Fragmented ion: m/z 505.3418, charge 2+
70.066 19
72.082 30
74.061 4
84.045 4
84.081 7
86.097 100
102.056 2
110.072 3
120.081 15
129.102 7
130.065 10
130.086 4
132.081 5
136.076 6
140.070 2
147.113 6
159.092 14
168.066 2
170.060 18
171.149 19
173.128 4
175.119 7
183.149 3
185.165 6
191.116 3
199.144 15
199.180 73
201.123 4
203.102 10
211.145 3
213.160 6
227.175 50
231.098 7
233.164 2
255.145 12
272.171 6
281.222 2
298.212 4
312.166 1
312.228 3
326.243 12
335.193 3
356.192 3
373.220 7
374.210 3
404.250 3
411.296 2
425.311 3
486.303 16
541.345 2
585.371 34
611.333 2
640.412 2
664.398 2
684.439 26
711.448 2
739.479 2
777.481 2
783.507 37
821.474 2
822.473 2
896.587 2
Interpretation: LIVVVLTPR, probability 99%
Modified residues: none
Molecular formula: C48H88N12O11
Theoretical neutral mass: 1008.6696 Da
Error: -0.5 ppm
Share of listed intensity explained: 75%
Protein: Phytocyanin domain-containing protein (LOC100795901, C6TJW6)
Location: 118-126
Organism: Glycine max
Measured neutral mass: 1008.669 Da
Identified fragments: imm L/I 86.097, a2 199.180, b2 227.175, y7 783.507, y5 585.371, imm V 72.082, y6 684.439, internal-VV-CO 171.149, imm P 70.066, y4 486.303, internal-VV 199.144, y2-NH3 255.145, b3 326.243, y3 373.220, y1 175.119, internal-IV-CO 185.165, internal-IV 213.160, y2 272.171, imm T 74.061, internal-VVV 298.212, b4 425.311, internal-IVV 312.228, y3-NH3 356.192, internal-IVVV 411.296, y8 896.587

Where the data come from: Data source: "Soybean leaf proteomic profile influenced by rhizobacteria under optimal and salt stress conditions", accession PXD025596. Taxonomy: Glycine max. Recorded for this sample: material: leaf; setting: growth chamber, vermiculite; time: 28 days after planting. The digestion used trypsin. Measurements were performed with Q Exactive HF as the instrument.